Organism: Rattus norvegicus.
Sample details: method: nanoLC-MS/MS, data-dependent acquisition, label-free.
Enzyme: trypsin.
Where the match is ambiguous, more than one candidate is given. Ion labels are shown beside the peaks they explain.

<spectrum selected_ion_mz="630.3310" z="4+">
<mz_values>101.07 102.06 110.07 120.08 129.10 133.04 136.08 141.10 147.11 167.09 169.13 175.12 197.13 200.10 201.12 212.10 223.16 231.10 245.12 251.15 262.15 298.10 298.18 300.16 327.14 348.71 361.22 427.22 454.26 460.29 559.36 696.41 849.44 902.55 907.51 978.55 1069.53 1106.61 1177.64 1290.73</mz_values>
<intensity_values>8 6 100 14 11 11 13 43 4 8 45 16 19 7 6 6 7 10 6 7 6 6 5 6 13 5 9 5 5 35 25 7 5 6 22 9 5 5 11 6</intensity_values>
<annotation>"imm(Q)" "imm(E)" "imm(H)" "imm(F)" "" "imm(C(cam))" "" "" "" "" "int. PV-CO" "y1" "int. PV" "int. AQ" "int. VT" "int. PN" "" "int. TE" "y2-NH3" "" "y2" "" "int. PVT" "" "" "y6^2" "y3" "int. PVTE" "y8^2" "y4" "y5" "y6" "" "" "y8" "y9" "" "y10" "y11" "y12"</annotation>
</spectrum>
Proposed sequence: KPVTEFATC(cam)H(cam)LAQAPNHVVVSR
Confidence: outside chance
Other possibilities: (cam)-KPVTEFATC(cam)HLAQAPNHVVVSR (outside chance); KPVTE(cam)FATC(cam)HLAQAPNHVVVSR (outside chance)
Too few site-determining ions to place the modification firmly.
Precursor neutral mass: 2517.295 Da